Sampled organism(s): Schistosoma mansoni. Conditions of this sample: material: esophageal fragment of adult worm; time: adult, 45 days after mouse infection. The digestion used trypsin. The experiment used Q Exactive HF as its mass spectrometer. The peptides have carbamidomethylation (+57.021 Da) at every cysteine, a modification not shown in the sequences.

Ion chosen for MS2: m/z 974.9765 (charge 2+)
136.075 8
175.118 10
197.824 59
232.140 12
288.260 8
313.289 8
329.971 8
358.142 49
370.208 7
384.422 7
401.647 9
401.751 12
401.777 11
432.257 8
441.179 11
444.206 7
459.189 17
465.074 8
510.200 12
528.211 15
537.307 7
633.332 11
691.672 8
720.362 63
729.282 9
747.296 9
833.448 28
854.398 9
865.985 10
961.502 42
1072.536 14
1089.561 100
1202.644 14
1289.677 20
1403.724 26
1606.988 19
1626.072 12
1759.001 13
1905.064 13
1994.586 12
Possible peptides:
1) (-17.03)-QVM(+15.99)TSNSIQQISNSSLGR: 99%
Modifications: cyclisation to pyroglutamate on the N-terminus and oxidation on M3 | Molecular formula: C78H133N25O31S | Mass error: +3.3 ppm | Matched intensity: 64% | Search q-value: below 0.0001 | Protein: C2 domain-containing protein (A0A5K4F3F5) | Protein positions: 646-663 | Taxon: Schistosoma mansoni
Matched peaks:
- y1 +R, 175.12
- y2 +G, 232.14
- y4 +SL, 432.26
- y6 +NS, 633.33
- y7 +S, 720.36
- y8 +I, 833.45
- y9 +Q, 961.50
- y10 +Q, 1089.56
- y11 +I, 1202.64
- y12 +S, 1289.68
- y13 +N, 1403.72
- b3 +(-17.03)-QVM(+15.99), 358.14
- b4 +T, 459.19
- b7 +SNS, 747.30
- y10-NH3, 1072.54
- b4-H2O, 441.18
- b5-H2O, 528.21
- b7-H2O, 729.28
- internal IQQ, 370.21